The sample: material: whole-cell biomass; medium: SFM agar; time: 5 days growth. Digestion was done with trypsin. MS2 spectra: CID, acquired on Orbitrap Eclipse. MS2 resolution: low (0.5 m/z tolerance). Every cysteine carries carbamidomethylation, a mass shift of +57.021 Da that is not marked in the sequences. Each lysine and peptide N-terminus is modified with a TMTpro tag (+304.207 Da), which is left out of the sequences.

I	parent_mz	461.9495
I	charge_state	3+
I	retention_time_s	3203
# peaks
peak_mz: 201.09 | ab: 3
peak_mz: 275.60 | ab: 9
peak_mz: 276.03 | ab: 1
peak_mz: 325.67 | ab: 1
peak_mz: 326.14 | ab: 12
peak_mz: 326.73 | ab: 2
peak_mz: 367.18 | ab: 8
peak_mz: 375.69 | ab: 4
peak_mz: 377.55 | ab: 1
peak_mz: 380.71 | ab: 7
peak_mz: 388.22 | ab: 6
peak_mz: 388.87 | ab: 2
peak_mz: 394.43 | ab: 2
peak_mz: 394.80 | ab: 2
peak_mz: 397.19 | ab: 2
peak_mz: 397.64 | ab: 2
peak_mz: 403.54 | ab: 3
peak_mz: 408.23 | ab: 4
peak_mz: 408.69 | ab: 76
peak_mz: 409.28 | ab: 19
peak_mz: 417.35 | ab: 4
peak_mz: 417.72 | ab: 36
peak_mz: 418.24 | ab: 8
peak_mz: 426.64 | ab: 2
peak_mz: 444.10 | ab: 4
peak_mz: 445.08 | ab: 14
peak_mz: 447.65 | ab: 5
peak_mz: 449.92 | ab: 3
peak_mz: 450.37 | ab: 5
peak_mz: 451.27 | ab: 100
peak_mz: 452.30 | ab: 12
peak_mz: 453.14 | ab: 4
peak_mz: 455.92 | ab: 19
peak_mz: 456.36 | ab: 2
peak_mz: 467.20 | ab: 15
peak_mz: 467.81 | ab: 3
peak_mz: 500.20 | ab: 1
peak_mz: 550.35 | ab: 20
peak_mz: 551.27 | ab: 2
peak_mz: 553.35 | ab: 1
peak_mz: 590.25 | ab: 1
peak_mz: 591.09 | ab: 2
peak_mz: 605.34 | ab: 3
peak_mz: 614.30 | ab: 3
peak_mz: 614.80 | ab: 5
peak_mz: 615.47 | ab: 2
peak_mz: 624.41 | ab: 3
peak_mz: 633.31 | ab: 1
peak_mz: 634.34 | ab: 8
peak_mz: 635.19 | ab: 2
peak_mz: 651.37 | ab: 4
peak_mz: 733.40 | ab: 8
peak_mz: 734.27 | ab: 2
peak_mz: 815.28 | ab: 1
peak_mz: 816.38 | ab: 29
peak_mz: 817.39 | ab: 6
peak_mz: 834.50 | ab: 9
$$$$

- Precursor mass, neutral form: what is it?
  1382.827 Da, found by subtracting 1.00728 from the m/z and multiplying the difference by 3.

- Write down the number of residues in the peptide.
  It contains 7 residues.

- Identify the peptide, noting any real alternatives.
  EAEVTVK (confidence 0.98)

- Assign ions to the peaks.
  275.60 y_2^2+; 326.14 y_3^2+; 367.18 b_4^2+; 375.69 y_4^2+; 408.69 b_5-H2O^2+; 417.72 b_5^2+; 451.27 y_1; 452.30 y_1 isotope; 455.92 parent-H2O^3+; 550.35 y_2; 551.27 y_2 isotope; 634.34 b_3; 635.19 b_3 isotope; 651.37 y_3; 733.40 b_4; 734.27 b_4 isotope; 816.38 b_5-H2O; 817.39 b_5-H2O isotope; 834.50 b_5

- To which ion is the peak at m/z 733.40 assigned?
  The ion b_4 gives the peak at m/z 733.40; it corresponds to the first 4 residues (EAEV), charge 1+.

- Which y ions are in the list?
  y1, y2, y3 and y4.